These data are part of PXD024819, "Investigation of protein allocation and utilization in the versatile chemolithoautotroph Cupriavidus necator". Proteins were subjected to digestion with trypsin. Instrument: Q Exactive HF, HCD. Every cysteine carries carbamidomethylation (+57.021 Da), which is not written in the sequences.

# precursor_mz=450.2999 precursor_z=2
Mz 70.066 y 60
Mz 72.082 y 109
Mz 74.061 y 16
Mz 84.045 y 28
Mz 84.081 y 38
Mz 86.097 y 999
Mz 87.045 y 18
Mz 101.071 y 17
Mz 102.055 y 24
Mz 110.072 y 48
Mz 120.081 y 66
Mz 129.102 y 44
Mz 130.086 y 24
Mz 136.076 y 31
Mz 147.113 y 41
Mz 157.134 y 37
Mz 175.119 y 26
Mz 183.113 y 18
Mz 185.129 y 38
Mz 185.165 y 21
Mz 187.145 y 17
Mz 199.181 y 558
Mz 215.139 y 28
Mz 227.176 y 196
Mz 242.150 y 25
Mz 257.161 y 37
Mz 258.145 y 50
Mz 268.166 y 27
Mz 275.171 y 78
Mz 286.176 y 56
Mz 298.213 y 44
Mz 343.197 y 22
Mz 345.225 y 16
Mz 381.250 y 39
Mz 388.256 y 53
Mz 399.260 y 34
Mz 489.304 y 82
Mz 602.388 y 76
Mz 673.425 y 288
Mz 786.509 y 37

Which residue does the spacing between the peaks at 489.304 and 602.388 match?
The spacing comes out at 113.084. That corresponds to leucine or isoleucine (L/I), residue mass 113.084.

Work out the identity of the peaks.
74.06: immonium T
84.05: immonium Q-NH3
84.08: immonium K-NH3
86.10: immonium L/I
101.07: immonium Q
129.10: y1-H2O
130.09: y1-NH3
147.11: y1
157.13: internal-LA-CO
185.13: internal-LA
187.15: internal-LT-CO
199.18: a2
215.14: internal-LT
227.18: b2
242.15: internal-LQ
257.16: y2-H2O
258.15: y2-NH3
268.17: internal-ALT-H2O
275.17: y2
286.18: internal-ALT
298.21: b3
343.20: internal-TLQ
388.26: y3
399.26: internal-LALT
489.30: y4
602.39: y5
673.43: y6
786.51: y7

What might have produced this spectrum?
LLALTLQK
Match confidence: 99%

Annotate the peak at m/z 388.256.
m/z 388.256 is y3: the last 3 residues (LQK), charge 1+.

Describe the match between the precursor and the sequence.
The theoretical m/z is 450.2999, which gives an error of +0.1 ppm.